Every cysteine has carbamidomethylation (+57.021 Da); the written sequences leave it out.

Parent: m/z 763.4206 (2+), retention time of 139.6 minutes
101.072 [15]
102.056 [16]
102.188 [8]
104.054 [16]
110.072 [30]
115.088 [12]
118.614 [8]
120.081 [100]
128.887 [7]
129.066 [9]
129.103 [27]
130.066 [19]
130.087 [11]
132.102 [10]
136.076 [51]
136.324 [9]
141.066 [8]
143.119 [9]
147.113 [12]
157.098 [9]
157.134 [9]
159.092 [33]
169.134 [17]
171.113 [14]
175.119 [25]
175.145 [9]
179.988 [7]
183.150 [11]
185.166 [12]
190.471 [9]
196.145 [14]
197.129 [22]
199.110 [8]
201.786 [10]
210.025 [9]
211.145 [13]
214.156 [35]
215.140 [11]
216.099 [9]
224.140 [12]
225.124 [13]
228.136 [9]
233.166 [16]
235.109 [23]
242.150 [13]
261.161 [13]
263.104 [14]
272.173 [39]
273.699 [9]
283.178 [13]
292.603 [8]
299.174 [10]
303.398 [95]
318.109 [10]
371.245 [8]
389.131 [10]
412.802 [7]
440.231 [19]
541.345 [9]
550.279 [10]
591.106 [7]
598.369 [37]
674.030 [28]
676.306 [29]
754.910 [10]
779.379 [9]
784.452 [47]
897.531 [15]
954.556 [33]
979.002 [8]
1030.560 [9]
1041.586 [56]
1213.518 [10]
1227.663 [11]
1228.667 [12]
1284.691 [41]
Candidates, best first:
  QLGWSGLWGGLVPR (99%)
Formula: C72H108N20O17; Monoisotopic mass: 1524.8201 Da; Explained intensity: 35%; Bonds covered: 11 of 13; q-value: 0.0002; Species: Drosophila melanogaster; Observed mass: 1524.827 Da; Residues whose order the peaks leave open: Q1-L2, G10-L11
Labelled peaks:
101.072 → a1+
159.092 → imm(W)
175.119 → y1+
214.156 → a2+
224.140 → b2-H2O+
225.124 → b2-NH3+
228.136 → internal-GGL
242.150 → b2+
272.173 → y2+
299.174 → b3+
371.245 → y3+
541.345 → y5+
598.369 → y6+
754.910 → precursor-NH3++
784.452 → y7+
897.531 → y8+
954.556 → y9+
1041.586 → y10+
1227.663 → y11+
1228.667 → y11+ isotope
1284.691 → y12+

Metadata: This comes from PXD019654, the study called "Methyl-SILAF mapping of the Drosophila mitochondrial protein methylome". The sample material stems from Drosophila melanogaster. The digestion used trypsin. Peptides were fragmented with HCD.